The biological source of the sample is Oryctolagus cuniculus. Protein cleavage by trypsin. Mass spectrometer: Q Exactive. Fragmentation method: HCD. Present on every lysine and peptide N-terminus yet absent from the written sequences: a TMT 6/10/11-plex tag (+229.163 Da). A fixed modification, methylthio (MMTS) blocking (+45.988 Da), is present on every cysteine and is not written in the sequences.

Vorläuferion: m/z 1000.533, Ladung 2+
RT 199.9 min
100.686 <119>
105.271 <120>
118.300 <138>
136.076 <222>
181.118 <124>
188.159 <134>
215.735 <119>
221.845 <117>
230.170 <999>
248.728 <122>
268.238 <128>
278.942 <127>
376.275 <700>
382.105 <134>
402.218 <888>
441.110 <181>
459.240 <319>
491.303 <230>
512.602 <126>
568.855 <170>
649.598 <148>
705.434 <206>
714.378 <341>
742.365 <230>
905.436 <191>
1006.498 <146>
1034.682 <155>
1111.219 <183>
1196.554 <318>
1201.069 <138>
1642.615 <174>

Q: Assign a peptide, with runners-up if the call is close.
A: GDGPWYQYVTIDK (0.99)

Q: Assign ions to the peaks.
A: y1+ = 376.275; y2+ = 491.303; y4+ = 705.434; b2+ = 402.218; b3+ = 459.240; b5+ = 742.365; b6+ = 905.436; b8+ = 1196.554; y9-NH3++ = 714.378; immonium Y = 136.076; whole tag = 230.170

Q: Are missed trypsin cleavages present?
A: It has none.

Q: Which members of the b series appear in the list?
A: b2, b3, b5, b6 and b8.